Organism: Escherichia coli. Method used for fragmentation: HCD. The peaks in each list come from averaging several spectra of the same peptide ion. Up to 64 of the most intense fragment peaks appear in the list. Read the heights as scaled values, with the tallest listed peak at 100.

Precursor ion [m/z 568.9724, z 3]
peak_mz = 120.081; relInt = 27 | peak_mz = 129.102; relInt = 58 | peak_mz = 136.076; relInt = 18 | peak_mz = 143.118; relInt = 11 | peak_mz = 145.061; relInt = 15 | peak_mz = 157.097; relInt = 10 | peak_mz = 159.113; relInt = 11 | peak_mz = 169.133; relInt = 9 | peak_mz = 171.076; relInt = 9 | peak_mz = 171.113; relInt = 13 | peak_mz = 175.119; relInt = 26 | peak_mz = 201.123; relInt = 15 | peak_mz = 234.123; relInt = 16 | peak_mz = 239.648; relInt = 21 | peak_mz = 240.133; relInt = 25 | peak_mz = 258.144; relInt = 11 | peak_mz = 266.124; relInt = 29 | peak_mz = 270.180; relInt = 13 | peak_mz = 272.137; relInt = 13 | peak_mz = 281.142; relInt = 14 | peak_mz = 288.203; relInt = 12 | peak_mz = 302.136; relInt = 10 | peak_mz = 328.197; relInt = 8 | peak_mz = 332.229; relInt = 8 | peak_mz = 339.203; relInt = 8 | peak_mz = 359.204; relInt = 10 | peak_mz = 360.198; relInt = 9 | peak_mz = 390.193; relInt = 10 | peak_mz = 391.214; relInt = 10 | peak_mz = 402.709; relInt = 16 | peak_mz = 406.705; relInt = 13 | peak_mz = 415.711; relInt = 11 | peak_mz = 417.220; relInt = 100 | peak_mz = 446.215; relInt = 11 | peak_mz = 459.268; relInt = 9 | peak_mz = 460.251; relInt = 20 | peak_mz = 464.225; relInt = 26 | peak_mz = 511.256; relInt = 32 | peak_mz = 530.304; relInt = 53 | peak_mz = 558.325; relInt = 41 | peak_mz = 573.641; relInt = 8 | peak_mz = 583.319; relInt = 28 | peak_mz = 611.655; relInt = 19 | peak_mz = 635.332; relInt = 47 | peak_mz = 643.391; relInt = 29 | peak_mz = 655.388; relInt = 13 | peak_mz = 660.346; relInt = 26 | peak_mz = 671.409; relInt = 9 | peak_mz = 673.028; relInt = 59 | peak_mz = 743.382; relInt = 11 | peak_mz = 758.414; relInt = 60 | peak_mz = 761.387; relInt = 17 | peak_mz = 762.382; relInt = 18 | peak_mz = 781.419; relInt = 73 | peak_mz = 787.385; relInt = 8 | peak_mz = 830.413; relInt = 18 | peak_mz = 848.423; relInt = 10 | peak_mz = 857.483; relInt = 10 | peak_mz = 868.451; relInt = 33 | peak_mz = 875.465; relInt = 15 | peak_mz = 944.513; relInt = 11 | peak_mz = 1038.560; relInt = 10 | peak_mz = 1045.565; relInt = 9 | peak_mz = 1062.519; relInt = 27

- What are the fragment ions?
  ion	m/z
y1 +R	175.119
y3 +QG	360.198
y4 +G	417.220
y5 +L	530.304
y6 +L	643.391
y7 +D	758.414
y8 +V	857.483
y9 +S	944.513
y10 +T	1045.565
b2 +HQ	266.124
b4 +PT	464.225
b5(2+) +P	281.142
b6 +V	660.346
b7 +T	761.387
b8 +S	848.423
b10 +VD	1062.519
b4-H2O	446.215
b5-H2O(2+)	272.137
b7-H2O	743.382
b8-H2O	830.413
b8-H2O(2+)	415.711
int. SVD	302.136

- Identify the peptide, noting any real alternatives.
  HQPTPVTSVDLLGQGR
Confidence in the match: very strong
Close rivals: n/a

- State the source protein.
  Phosphoribosylformylglycinamidine synthase (purL, P15254), residues 153 to 168.

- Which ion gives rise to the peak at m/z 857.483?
  That peak, m/z 857.483, is y8: the last 8 residues (VDLLGQGR), charge 1+.

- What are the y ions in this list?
  y1, y3, y4, y5, y6, y7, y8, y9 and y10.